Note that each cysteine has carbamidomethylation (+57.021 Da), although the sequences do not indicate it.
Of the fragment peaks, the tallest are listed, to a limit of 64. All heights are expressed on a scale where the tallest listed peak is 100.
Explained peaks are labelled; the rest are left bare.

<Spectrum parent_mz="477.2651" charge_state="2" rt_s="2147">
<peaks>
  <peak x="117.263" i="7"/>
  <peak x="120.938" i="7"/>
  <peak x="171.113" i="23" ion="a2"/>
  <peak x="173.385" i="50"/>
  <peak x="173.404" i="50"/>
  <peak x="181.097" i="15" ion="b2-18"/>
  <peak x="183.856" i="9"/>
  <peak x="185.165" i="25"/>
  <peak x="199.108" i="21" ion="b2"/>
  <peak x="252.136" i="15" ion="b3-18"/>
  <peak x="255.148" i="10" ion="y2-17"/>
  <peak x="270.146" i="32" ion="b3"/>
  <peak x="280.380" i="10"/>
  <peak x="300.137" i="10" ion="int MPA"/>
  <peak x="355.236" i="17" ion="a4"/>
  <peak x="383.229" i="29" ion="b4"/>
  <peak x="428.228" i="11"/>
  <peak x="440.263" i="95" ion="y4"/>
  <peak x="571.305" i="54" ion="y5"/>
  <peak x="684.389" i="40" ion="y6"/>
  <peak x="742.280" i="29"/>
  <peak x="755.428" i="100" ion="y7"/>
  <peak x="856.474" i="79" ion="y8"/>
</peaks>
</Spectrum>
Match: PTALMPAPR
P(correct): 99%
Chemical formula: C42H72N12O11S; Matched intensity: 73%; Bonds covered: 5 of 8; Species: Ferrimicrobium acidiphilum

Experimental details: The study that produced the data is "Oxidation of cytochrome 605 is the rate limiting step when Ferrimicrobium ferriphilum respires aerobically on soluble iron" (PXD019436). The specimen is from Ferrimicrobium acidiphilum DSM 19497. Sample details: run type: fraction series; strain: DSM 19497; material: cells; fraction: basic reverse phase fraction 02. Digestion protease: trypsin. Mass spectrometer Orbitrap Fusion, fragmentation HCD.